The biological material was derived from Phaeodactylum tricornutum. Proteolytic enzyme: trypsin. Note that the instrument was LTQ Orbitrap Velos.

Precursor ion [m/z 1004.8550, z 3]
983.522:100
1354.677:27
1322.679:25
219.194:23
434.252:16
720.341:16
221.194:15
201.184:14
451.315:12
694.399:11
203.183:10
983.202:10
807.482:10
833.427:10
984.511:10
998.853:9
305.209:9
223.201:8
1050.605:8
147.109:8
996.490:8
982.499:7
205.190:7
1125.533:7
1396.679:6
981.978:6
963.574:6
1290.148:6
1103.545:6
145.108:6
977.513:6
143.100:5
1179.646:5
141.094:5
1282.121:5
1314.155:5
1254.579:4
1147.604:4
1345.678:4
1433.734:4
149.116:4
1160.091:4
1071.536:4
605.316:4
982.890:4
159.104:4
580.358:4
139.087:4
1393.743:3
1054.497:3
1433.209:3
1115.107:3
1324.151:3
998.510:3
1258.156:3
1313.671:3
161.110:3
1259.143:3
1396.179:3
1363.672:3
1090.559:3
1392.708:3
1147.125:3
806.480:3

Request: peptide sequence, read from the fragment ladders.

With m/z 1004.8550 and charge 3+, the precursor has a neutral mass of 3011.543 Da.

We read the y series from the C-terminus, starting from water plus a proton (19.018):
y1 451.315: +432.297 = K(+304.21)
y2 580.358: +129.043 = E
y3 694.399: +114.041 = N
y4 807.482: +113.083 = L/I
y(n) 963.574: +156.092 = tentatively R, or G + V, order unknown
y(n) 1050.605: +87.031 = S
y(n) 1179.646: +129.041 = E
From: last y ion; to: whole peptide (MH+); difference: 1832.90 = a gap that this step does not resolve

The b ladder begins at 1.007 (a proton) and is read from the N-terminus:
b1 434.252: +433.245 = E with the terminal +304.21
b3 605.316: +171.064 = tentatively G + N, order unknown
b4 720.341: +115.025 = D
b5 833.427: +113.086 = L/I
b6 996.490: +163.063 = Y
b7 1125.533: +129.043 = E
b8 1254.579: +129.046 = E

Joining the ladders at b 1254.579 and y 1179.646: 579.33 = tentatively K(+304.21) + M(+15.99), order unknown

Sequence with mass gaps: (itraq8)-E[171.064]DLYEE[579.33]ES[156.092]LNEK(itraq8). Mass does not tell L from I, so L stands for either.

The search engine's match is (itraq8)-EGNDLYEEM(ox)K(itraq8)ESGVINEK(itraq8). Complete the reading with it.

GN accounts for the 171.064 gap (calc. 171.064).
M(ox)K(itraq8) accounts for the 579.33 gap (calc. 579.336).
GV accounts for the 156.092 gap (calc. 156.090).
Whole peptide: calculated 3011.553 Da, measured 3011.543.

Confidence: secure, 99%
Assigned peaks: 305.209 (tag ion), 434.252 (b1), 451.315 (y1), 580.358 (y2), 605.316 (b3), 694.399 (y3), 720.341 (b4), 806.480 (y9²⁺), 807.482 (y4), 833.427 (b5), 963.574 (y6), 981.978 (b11²⁺), 983.522 (prec-CH4SO³⁺), 996.490 (b6), 998.853 (prec-H2O³⁺), 1050.605 (y7), 1090.559 (y13²⁺), 1103.545 (b14²⁺), 1115.107 (y14-CH4SO²⁺), 1125.533 (b7), 1147.125 (y14²⁺), 1160.091 (b15²⁺), 1179.646 (y8), 1254.579 (b8), 1258.156 (y17-CH4SO²⁺), 1290.148 (y17²⁺)